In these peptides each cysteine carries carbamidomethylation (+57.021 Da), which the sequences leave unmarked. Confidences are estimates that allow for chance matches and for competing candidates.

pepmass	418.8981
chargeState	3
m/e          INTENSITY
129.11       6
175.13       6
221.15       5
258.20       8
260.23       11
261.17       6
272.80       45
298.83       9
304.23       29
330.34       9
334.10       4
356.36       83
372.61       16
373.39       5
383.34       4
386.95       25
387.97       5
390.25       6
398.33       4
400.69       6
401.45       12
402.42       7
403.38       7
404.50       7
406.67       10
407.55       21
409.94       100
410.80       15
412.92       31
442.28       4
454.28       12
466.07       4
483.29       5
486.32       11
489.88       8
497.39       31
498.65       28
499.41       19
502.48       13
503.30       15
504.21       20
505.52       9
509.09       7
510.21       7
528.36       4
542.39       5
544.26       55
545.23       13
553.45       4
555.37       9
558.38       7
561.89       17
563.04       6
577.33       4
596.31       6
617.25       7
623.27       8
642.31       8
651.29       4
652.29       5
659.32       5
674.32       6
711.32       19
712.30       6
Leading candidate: TRPQLDPVSNK
P(correct): 0.99
Share of listed intensity explained: 37%; Cleavages seen: 6 of 10; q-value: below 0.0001; Protein: Cation-independent mannose-6-phosphate receptor (CGI_10023625, K1R1I2); Measured neutral mass: 1253.672 Da; Residues whose order the peaks leave open: P3-Q4, P7-V8, S9-K11
Matched peaks: 258.20 (b2), 272.80 (y5++), 298.83 (b5++), 330.34 (y6++), 356.36 (b6++), 386.95 (y7++), 412.92 (prec-H2O+++), 454.28 (b8++), 483.29 (b4), 544.26 (y5), 545.23 (y5 M+1), 577.33 (y10++), 596.31 (b5), 659.32 (y6), 711.32 (b6), 712.30 (b6 M+1)

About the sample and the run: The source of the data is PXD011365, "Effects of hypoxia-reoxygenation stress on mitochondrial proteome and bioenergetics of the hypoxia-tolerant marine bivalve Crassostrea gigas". Sample source (organism): Magallana gigas. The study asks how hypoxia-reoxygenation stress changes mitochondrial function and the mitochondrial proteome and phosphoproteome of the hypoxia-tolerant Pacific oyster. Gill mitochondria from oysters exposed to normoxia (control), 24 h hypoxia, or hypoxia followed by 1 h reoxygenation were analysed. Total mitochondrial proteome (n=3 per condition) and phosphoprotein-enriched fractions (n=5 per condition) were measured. Sample details: material: gill mitochondria; extract: phosphoprotein-enriched mitochondrial proteins. The protease used was trypsin. MS2 resolution: low (0.5 m/z tolerance).